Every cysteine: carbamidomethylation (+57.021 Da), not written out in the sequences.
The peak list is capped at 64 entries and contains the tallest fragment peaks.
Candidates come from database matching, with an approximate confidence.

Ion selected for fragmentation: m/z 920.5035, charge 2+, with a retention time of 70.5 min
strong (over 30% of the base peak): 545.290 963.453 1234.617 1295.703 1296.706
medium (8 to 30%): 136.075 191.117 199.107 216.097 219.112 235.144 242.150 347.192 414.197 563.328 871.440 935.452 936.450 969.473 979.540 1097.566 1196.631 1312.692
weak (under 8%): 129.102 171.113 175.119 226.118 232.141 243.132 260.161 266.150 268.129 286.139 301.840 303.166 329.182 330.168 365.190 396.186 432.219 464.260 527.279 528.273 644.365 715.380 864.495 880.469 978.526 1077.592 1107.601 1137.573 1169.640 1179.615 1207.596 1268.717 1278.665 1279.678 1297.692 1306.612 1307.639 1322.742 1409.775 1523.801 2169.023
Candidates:
- FAVNSTIVQHVVPTSQL: 99%
Modified residues: none | Calculated monoisotopic mass: 1838.9890 Da | Precursor error: +1.8 ppm | Matched intensity: 55% | Cleavages seen: 9 of 16 | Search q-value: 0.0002 | Protein: Dynein light chain (SMACR_06309, A0A8S9A3J0) | Specificity: one end was not made by the enzyme | Order not shown by the fragments: F1-A2, V3-N4, S5-I7, V8-Q9, P13-T14, Q16-L17
Ions assigned:
m/z 191.12: a2
m/z 219.11: b2
m/z 242.15: y2-H2O
m/z 243.13: y2-NH3
m/z 260.16: y2
m/z 268.13: int(PTS-H2O)
m/z 286.14: int(PTS)
m/z 329.18: y3-H2O
m/z 330.17: y3-NH3
m/z 347.19: y3
m/z 365.19: int(VQH)
m/z 414.20: int(PTSQ)
m/z 432.22: b4
m/z 464.26: int(VQHV)
m/z 527.28: y5-H2O
m/z 528.27: y5-NH3
m/z 545.29: y5
m/z 644.37: y6
m/z 715.38: b7-H2O
m/z 880.47: y8
m/z 1097.57: b10
m/z 1107.60: y10
m/z 1179.62: b11-NH3
m/z 1196.63: b11
m/z 1278.67: b12-NH3
m/z 1279.68: b12-NH3 isotope
m/z 1295.70: b12
m/z 1296.71: b12 isotope

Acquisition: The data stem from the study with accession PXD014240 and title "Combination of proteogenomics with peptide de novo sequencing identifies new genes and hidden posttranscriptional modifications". organism=Sordaria macrospora. Conditions of this sample: strain: R19027 (wild type); genotype: wild type; genome: PRJNA391581; material: mycelium; time: 7 days; medium: BMM liquid medium; method: trypsin digestion, pH 8. Proteins were subjected to digestion with trypsin.